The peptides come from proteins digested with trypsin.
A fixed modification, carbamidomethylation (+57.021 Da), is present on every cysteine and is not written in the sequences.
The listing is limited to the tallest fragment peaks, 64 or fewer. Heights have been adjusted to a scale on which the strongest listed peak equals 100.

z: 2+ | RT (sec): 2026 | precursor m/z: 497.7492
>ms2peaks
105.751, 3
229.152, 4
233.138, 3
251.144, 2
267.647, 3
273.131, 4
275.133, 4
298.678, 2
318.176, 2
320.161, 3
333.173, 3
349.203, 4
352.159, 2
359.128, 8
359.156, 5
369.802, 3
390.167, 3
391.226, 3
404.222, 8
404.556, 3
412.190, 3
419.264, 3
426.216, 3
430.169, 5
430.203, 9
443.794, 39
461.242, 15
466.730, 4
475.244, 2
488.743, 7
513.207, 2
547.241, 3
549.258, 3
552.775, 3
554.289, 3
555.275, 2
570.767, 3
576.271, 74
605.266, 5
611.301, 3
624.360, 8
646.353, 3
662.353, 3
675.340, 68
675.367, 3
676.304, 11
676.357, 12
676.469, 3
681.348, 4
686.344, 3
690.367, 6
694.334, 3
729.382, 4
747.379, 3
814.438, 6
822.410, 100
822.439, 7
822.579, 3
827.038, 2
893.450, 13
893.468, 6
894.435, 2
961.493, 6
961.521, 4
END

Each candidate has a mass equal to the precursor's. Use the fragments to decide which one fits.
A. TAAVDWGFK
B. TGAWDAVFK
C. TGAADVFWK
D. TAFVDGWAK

D, i.e. TAFVDGWAK. A count of matched b and y ions gives 2 for A, 1 for B, 1 for C and 7 for D.

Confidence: 99%
Labelled peaks: 822.410 (y7), 576.271 (y5), 675.340 (y6), 461.242 (y4), 893.450 (y8), 404.222 (y3), 359.128 (internal DGW), 488.743 (prec-H2O^2), 430.169 (internal DGWA), 320.161 (b3), 318.176 (internal AFV)